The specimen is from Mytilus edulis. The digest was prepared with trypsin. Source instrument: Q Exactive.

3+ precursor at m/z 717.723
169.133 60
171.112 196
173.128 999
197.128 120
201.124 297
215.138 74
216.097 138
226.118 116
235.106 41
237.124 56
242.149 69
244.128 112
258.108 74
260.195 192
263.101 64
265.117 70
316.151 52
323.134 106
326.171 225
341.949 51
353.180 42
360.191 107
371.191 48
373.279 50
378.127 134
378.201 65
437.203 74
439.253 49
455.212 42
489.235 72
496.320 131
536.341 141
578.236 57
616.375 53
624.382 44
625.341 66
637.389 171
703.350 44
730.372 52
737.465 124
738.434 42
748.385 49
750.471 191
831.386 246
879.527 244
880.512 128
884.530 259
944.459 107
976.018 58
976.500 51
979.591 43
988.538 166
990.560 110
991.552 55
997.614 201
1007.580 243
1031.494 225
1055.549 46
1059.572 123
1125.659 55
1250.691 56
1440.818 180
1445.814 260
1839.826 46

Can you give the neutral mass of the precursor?
By the relation M = (m/z − 1.00728) × 3, M is 2150.147 Da.

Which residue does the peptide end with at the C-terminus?
Lysine [K].

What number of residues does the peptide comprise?
18 amino acid residues.

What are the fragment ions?
internal PV-CO: 169.133
a2: 173.128
internal PV: 197.128
b2: 201.124
internal LT: 215.138
internal FD-CO: 235.106
internal TY-CO: 237.124
internal IQ: 242.149
internal DK: 244.128
internal QE: 258.108
y2: 260.195
internal FD: 263.101
internal TY: 265.117
internal PVE: 326.171
internal EIQ-H2O: 353.180
internal LTY-H2O: 360.191
internal EIQ: 371.191
y3: 373.279
internal FDD: 378.127
internal LTY: 378.201
internal PVEI: 439.253
y4: 536.341
b5: 578.236
y5: 637.389
y6: 750.471
y16^2: 976.018
y8: 1007.580
b9: 1031.494
y12: 1445.814

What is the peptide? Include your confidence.
SLFDDKPVEIQELTYIIK
Certainty: confident
Further peaks fit a co-eluting peptide: VAVNTNISDLQIFLQHVIK (3+), giving b2 171.112, y4 496.320, y5 624.382, y6 737.465, y7 884.530, y8 997.614, y12 1440.818